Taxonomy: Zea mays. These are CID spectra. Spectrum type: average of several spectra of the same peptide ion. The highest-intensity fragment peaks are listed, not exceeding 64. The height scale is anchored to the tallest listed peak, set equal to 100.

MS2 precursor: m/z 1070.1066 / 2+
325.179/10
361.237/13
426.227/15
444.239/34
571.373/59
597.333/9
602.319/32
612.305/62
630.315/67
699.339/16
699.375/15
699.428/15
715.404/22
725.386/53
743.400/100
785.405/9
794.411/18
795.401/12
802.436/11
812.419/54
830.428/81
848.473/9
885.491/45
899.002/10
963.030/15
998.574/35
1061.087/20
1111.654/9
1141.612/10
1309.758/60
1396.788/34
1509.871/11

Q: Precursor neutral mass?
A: 2138.199 Da, from (m/z − 1.00728) × 2.

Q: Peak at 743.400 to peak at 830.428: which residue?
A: The spacing of 87.028 matches serine (S), whose residue mass is 87.032.

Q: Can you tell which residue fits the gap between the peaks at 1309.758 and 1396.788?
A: The interval measures 87.030 and matches serine (S), residue mass 87.032.

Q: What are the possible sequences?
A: LTQTWLSPTILGEQPLLTK
Certainty: high

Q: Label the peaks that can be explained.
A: 361.237 y3 | 571.373 y5 | 699.428 y6 | 885.491 y8 | 998.574 y9 | 1111.654 y10 | 1309.758 y12 | 1396.788 y13 | 1509.871 y14 | 848.473 y15²⁺ | 899.002 y16²⁺ | 963.030 y17²⁺ | 444.239 b4 | 630.315 b5 | 743.400 b6 | 830.428 b7 | 1141.612 b10 | 325.179 b3-H2O | 426.227 b4-H2O | 612.305 b5-H2O | 725.386 b6-H2O | 812.419 b7-H2O | 602.319 a5 | 715.404 a6 | 802.436 a7 | 1061.087 precursor-H2O²⁺